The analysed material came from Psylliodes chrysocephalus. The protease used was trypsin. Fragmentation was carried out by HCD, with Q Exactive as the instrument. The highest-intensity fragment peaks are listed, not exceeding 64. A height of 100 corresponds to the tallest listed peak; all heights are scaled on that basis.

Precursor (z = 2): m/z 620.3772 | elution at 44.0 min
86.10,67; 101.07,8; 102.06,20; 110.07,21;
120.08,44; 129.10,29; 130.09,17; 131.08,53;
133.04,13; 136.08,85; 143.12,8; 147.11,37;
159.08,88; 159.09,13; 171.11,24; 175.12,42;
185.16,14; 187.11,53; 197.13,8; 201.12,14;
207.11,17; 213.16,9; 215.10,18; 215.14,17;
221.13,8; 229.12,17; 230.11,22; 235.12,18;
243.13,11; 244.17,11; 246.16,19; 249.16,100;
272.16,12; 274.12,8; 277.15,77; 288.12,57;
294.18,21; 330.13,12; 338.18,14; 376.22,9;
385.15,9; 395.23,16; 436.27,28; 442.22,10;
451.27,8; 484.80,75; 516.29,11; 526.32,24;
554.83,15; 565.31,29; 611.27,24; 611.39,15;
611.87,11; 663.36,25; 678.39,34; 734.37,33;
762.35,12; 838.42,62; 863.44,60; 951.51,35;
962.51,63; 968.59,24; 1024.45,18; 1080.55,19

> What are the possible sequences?
IGTPHLLITFK (99%)

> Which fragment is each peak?
86.10,L/I immonium
110.07,H immonium
120.08,F immonium
129.10,y1-H2O
130.09,y1-NH3
143.12,a2
147.11,y1
171.11,b2
244.17,a3
272.16,b3
277.15,y2-NH3
294.18,y2
395.23,y3
436.27,y7²⁺
484.80,y8²⁺
526.32,y9-H2O²⁺
554.83,y10-H2O²⁺
968.59,y8
Apparently also in the isolation window: SAELC[Carbamidomethyl]LNLYR, charge 2, m/z 619.81; its peaks: b2 159.08, y1 175.12, b3 288.12, y2 338.18, y3 451.27, y4 565.31, y5 678.39, y6 838.42, y7 951.51, y8 1080.55